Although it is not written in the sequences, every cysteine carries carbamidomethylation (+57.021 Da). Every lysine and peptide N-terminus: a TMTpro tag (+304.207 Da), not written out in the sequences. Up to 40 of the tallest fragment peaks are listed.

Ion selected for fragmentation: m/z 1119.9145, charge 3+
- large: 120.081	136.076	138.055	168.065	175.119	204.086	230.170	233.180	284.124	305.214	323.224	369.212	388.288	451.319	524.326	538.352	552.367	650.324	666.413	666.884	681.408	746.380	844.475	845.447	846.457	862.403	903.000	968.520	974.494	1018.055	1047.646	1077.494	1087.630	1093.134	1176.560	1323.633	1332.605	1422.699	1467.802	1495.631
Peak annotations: 175.119 = y1, 650.324 = y6, 862.403 = y8, 1077.494 = y10, 1176.560 = y11, 1323.633 = y12, 1422.699 = y13, 1047.646 = b3, 524.326 = b3^2, 666.884 = b6^2, 846.457 = b9^2, 903.000 = b10^2, 968.520 = b11^2, 1018.055 = b12^2, 120.081 = imm. F, 136.076 = imm. Y, 305.214 = tag ion
Likeliest peptide: YFKPGMPFDLMVFVTNPDGSPAYR
How sure: fairly high, 90%
Chemical formula: C145[13C]14H235N31[15N]4O40S2
Calculated mass: 3356.7223 Da
Mass error: -0.2 ppm
Share of listed intensity explained: 45%
Backbone bonds with an ion: 11 of 23
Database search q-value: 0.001
Protein match: Complement C3 (C3, P01024)
Residues: 363-386
Organism: Homo sapiens
Stretches of unproven order: Y1-K3, P4-M6, P7-D9, T15-N16, P17-D18, G19-Y23

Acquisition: Species of origin: Homo sapiens. Proteolysis was carried out with trypsin. How were the spectra acquired? On Orbitrap Exploris 480, using HCD.